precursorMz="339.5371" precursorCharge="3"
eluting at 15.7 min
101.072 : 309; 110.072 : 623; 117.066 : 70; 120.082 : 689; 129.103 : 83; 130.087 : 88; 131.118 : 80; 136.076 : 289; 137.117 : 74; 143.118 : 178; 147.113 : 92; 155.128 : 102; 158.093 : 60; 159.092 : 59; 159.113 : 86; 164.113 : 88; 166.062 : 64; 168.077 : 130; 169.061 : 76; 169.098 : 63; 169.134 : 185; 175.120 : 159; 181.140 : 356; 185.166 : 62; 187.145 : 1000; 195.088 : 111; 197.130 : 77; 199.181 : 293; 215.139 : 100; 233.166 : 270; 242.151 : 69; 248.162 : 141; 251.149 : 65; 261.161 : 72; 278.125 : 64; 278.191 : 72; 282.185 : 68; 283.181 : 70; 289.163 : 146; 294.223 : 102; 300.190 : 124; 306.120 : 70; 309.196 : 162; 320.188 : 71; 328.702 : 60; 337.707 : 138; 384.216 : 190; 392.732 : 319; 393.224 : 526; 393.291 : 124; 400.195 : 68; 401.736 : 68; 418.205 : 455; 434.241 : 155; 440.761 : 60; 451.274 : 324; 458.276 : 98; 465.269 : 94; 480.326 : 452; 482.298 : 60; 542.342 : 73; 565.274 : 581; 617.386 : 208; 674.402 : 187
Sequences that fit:
1. TLQGHSVIR(+6.02) (99%)
Mods: a heavy SILAC label on R9 | Precursor mass error: +2.4 ppm | Share of listed intensity explained: 46% | Cleavages seen: 8 of 8 | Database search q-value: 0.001 | From protein: Transcriptional repressor p66-beta (GATAD2B, Q8WXI9) | Position in protein: 241-249
Assignments: {"a2": 187.15, "imm H": 110.07, "y7-NH3++": 393.22, "y4": 480.33, "y1": 181.14, "y7-H2O++": 392.73, "imm Q": 101.07, "y5": 617.39, "y6": 674.40, "y5++": 309.20, "y6++": 337.71, "y3": 393.29, "y5-H2O++": 300.19, "internal GH": 195.09, "y2": 294.22, "b2": 215.14, "y8++": 458.28, "y1-NH3": 164.11, "b2-H2O": 197.13, "internal LQ": 242.15, "y7++": 401.74, "y6-H2O++": 328.70}

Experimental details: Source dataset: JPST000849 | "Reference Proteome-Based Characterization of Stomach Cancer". The biological source of the sample is Homo sapiens. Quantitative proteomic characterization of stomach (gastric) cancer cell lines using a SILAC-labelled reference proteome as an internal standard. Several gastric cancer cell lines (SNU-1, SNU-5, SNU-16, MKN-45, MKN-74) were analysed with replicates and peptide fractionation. Experimental condition: strain: SNU-16; material: cells; health: stomach cancer; fraction: fraction 6. Digestion was done with trypsin. Measured on Q Exactive (HCD).